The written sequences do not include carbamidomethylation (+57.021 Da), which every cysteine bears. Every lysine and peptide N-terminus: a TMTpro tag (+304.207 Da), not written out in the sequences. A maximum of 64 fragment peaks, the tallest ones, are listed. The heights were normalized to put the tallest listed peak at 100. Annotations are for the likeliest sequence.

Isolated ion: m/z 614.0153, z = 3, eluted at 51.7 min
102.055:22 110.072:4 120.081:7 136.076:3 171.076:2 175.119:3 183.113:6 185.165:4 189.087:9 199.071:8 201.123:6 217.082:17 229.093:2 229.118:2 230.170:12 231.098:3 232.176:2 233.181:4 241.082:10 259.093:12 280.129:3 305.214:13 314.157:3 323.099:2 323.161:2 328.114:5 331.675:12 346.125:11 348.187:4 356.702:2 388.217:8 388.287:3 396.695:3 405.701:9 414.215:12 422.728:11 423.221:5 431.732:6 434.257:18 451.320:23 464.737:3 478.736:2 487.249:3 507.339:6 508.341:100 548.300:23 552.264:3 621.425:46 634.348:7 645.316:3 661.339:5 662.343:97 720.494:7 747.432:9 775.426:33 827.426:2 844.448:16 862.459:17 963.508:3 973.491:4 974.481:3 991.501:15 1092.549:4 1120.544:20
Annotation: 451.320 y1+ | 508.341 y2+ | 621.425 y3+ | 720.494 y4+ | 434.257 b1+ | 548.300 b2+ | 662.343 b3+ | 775.426 b4+ | 862.459 b5+ | 991.501 b6+ | 1120.544 b7+ | 645.316 b3-NH3+ | 844.448 b5-H2O+ | 973.491 b6-H2O+ | 974.481 b6-NH3+ | 634.348 a3+ | 747.432 a4+ | 963.508 a6+ | 1092.549 a7+ | 183.113 LS-H2O internal | 189.087 SE-CO internal | 199.071 SE-H2O internal | 201.123 LS internal | 217.082 SE internal | 229.093 NN internal | 229.118 EV internal | 231.098 EE-CO internal | 241.082 EE-H2O internal | 259.093 EE internal | 328.114 SEE-H2O internal | 346.125 SEE internal | 102.055 E immonium | 305.214 tag ion
Ranked matches:
* ENNLSEEVLGK	firm, 99%
Modified residues: only the fixed ones
Chemical formula: C67[13C]14H136N16[15N]4O27
Calculated monoisotopic mass: 1839.0235 Da
Share of listed intensity explained: 79%
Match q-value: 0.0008

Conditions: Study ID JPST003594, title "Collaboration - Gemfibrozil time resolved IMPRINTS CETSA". The sample under study is from Homo sapiens. PC3 cells treated with gemfibrozil or DMSO, heat-challenged at several temperatures, soluble proteins digested, TMT16 labelled and pooled per temperature, fractionated offline, analysed on a Q Exactive. The sample: strain: PC3; fraction: 5. The digesting enzyme was trypsin. Mass spectrometer Q Exactive, fragmentation HCD.